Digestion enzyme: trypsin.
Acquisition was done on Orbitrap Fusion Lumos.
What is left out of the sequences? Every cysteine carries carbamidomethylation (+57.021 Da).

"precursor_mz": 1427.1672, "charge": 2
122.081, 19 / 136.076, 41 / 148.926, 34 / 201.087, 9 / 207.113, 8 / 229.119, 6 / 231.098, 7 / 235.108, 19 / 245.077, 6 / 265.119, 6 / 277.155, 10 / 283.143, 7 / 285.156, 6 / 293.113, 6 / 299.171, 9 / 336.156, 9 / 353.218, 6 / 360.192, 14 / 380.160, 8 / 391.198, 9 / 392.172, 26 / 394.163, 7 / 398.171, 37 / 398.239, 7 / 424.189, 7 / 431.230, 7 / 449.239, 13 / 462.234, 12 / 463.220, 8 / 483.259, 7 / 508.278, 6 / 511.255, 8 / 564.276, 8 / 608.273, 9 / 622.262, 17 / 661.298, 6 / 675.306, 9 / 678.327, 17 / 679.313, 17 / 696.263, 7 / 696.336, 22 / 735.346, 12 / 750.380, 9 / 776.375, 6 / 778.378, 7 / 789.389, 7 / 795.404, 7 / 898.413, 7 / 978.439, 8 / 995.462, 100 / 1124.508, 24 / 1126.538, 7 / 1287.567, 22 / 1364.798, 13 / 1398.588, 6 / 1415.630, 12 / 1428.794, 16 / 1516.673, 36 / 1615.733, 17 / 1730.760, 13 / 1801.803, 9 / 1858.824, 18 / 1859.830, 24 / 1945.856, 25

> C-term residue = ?
It is arginine (R).

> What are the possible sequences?
- SFYLNAVLSGADVTQYEPYLTEGCR - 99%

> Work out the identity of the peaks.
136.076 (immonium Y), 207.113 (a2), 231.098 (internal-TE), 235.108 (b2), 265.119 (internal-YE-CO), 277.155 (internal-YL), 285.156 (internal-NAV), 293.113 (internal-YE), 299.171 (internal-LNA), 380.160 (b3-H2O), 391.198 (internal-YLN), 392.172 (y3), 398.171 (b3), 398.239 (internal-LNAV), 462.234 (internal-YLNA), 483.259 (a4), 511.255 (b4), 608.273 (b5-NH3), 622.262 (y5), 678.327 (b6-H2O), 679.313 (b6-NH3), 696.336 (b6), 735.346 (y6), 778.378 (b7-NH3), 795.404 (b7), 898.413 (y7), 978.439 (y8-NH3), 995.462 (y8), 1124.508 (y9), 1287.567 (y10), 1398.588 (y11-NH3), 1415.630 (y11), 1516.673 (y12), 1615.733 (y13), 1730.760 (y14), 1801.803 (y15), 1858.824 (y16), 1859.830 (y16 isotope), 1945.856 (y17)

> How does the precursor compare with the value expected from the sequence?
The error is -4.5 ppm, given a calculated m/z of 1427.1736.

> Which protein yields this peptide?
Uncharacterized protein (CTI18_08845, A0A2G8ID12), residues 158 to 182; it is shared, with other genes numbering 13.